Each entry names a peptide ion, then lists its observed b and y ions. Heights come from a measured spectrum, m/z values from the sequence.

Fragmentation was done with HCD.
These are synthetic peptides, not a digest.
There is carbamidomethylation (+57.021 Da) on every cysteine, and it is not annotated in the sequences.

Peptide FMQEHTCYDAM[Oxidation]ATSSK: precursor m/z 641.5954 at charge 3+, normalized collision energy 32
147.1128 819 y(1)
234.1448 628 y(2)
279.1162 448 b(2)
321.1768 897 y(3)
407.1747 141 b(3)
422.2245 692 y(4)
467.6809 154 b(7)^2+
493.2617 999 y(5)
606.7261 295 b(9)^2+
640.2971 640 y(6)
642.2446 154 b(10)^2+
673.2762 102 b(5)
694.2845 717 y(12)^2+
711.3342 679 y(7)
758.8058 128 y(13)^2+
774.3239 179 b(6)
822.8351 512 y(14)^2+
826.3611 756 y(8)
888.3553 794 y(15)^2+
888.8367 640 b(15)^2+
934.3546 448 b(7)
989.4244 371 y(9)
1149.4551 359 y(10)
1212.4448 115 b(9)
1250.5028 435 y(11)
1283.4819 102 b(10)
1387.5616 102 y(12)

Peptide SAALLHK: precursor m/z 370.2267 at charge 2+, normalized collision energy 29
147.1128 130 y(1)
159.0764 879 b(2)
230.1135 230 b(3)
255.6736 50 y(4)^2+
284.1717 699 y(2)
291.1921 130 y(5)^2+
326.7107 150 y(6)^2+
343.1976 40 b(4)
397.2558 370 y(3)
510.3398 340 y(4)
581.3770 999 y(5)
652.4141 130 y(6)

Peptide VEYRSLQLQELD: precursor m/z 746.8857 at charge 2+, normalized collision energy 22
134.0448 40 y(1)
229.1183 60 b(2)
247.1288 180 y(2)
376.1714 110 y(3)
438.7323 10 b(7)^2+
495.2744 30 b(8)^2+
504.2300 110 y(4)
548.2827 40 b(4)
559.3036 200 b(9)^2+
617.3141 100 y(5)
623.8250 999 b(10)^2+
632.8303 30 y(10)^2+
635.3148 10 b(5)
680.3670 300 b(11)^2+
745.3727 40 y(6)
748.3988 90 b(6)
876.4574 210 b(7)
989.5414 220 b(8)
1117.6000 200 b(9)
1246.6426 210 b(10)
1264.6532 30 y(10)

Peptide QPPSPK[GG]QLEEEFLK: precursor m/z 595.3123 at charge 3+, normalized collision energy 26
147.1128 120 y(1)
260.1969 70 y(2)
454.2422 50 y(7)^2+
518.2715 50 y(8)^2+
536.3079 70 y(4)
665.3505 270 y(5)
687.8668 719 y(10)^2+
731.3828 270 y(11)^2+
779.9092 999 y(12)^2+
794.3931 599 y(6)
907.4771 460 y(7)
1035.5356 160 y(8)

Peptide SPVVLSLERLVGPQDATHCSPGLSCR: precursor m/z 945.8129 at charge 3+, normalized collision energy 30
175.1190 229 y(1)
185.0921 409 b(2)
284.1605 963 b(3)
335.1496 36 y(2)
383.2289 698 b(4)
422.1816 60 y(3)
491.2900 60 b(9)^2+
496.3130 277 b(5)
537.2344 481 y(9)^2+
583.3450 48 b(6)
587.7582 132 y(10)^2+
592.2872 48 y(5)
623.2768 349 y(11)^2+
680.7903 60 y(12)^2+
689.3399 734 y(6)
776.3719 710 y(7)
793.3459 409 y(14)^2+
821.8567 867 y(15)^2+
871.3909 229 y(16)^2+
936.4026 915 y(8)
950.5180 229 b(18)^2+
1005.9835 289 y(18)^2+
1030.5333 241 b(19)^2+
1070.5048 337 y(19)^2+
1073.4615 470 y(9)
1074.0493 205 b(20)^2+
1094.6569 205 b(10)
1127.0468 265 y(20)^2+
1170.5627 975 y(21)^2+
1174.5092 253 y(10)
1193.7252 759 b(11)
1227.1049 999 y(22)^2+
1245.5463 217 y(11)
1250.7467 253 b(12)
1276.6390 578 y(23)^2+
1326.1732 217 y(24)^2+
1360.5732 132 y(12)
1590.8850 169 b(15)
1642.7061 72 y(15)
1762.9697 60 b(17)

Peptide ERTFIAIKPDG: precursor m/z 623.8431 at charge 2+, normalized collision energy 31
191.0663 10 y(2)
286.1510 20 b(2)
288.1190 999 y(3)
416.2140 130 y(4)
528.8137 90 b(9)^2+
559.3218 30 y(10)^2+
586.3271 50 b(10)^2+
600.3351 10 y(6)
647.3511 50 b(5)
718.3882 160 b(6)
831.4723 290 b(7)
959.5673 699 b(8)

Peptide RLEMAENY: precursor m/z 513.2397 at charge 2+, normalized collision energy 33
182.0812 999 y(1)
270.1924 60 b(2)
296.1241 120 y(2)
301.1600 20 b(5)^2+
399.2350 460 b(3)
530.2755 639 b(4)
601.3126 999 b(5)
730.3552 929 b(6)
844.3982 480 b(7)

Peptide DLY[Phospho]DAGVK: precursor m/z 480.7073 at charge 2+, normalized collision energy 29
147.1128 150 y(1)
229.1183 130 b(2)
246.1812 50 y(2)
303.2027 140 y(3)
374.2398 240 y(4)
423.1939 190 y(7)^2+
472.1479 40 b(3)
489.2667 210 y(5)
587.1749 30 b(4)
715.2335 20 b(6)
732.2964 999 y(6)
845.3804 30 y(7)

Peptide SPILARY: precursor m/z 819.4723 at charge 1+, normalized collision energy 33
182.0812 110 y(1)
185.0921 200 b(2)
298.1761 999 b(3)
338.1823 140 y(2)
409.2194 170 y(3)
411.2602 569 b(4)
482.2973 360 b(5)
732.4403 130 y(6)

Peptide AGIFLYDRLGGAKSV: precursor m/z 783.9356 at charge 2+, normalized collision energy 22
205.1183 90 y(2)
242.1499 190 b(3)
333.2133 220 y(3)
389.2183 240 b(4)
404.2504 30 y(4)
461.2718 70 y(5)
502.3024 200 b(5)
518.2933 140 y(6)
582.3140 30 b(11)^2+
589.8300 60 y(11)^2+
631.3774 50 y(7)
663.3643 400 y(12)^2+
665.3657 70 b(6)
681.8801 539 b(13)^2+
719.9062 110 y(13)^2+
725.3961 999 b(14)^2+
748.4170 100 y(14)^2+
780.3926 240 b(7)
787.4785 360 y(8)
902.5054 130 y(9)
936.4938 60 b(8)
1049.5779 140 b(9)
1065.5687 310 y(10)
1106.5994 90 b(10)
1163.6207 50 b(11)
1178.6528 140 y(11)
1234.6578 350 b(12)
1325.7212 50 y(12)
1362.7528 40 b(13)

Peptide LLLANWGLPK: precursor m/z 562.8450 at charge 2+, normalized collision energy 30
147.1128 100 y(1)
227.1754 649 b(2)
244.1656 320 y(2)
340.2595 70 b(3)
357.2496 40 y(3)
357.7003 10 y(6)^2+
411.2966 20 b(4)
414.2711 60 y(4)
449.7609 70 y(8)^2+
600.3504 80 y(5)
714.3933 260 y(6)
768.4403 30 b(7)
785.4304 509 y(7)
898.5145 999 y(8)

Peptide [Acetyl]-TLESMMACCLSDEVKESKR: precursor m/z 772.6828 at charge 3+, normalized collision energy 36
175.1190 470 y(1)
257.1496 190 b(2)
303.2139 70 y(2)
386.1922 460 b(3)
390.2459 410 y(3)
473.2242 250 b(4)
519.2885 310 y(4)
539.2804 140 y(9)^2+
595.8224 100 y(10)^2+
647.3835 410 y(5)
675.8377 300 y(11)^2+
746.4519 280 y(6)
755.8531 519 y(12)^2+
791.3716 749 y(13)^2+
856.8918 639 y(14)^2+
875.4945 440 y(7)
922.4121 280 y(15)^2+
965.9281 430 y(16)^2+
990.5214 280 y(8)
1030.4495 200 y(17)^2+
1077.5535 999 y(9)
1190.6376 440 y(10)
1350.6682 340 y(11)
1510.6989 170 y(12)
1581.7360 110 y(13)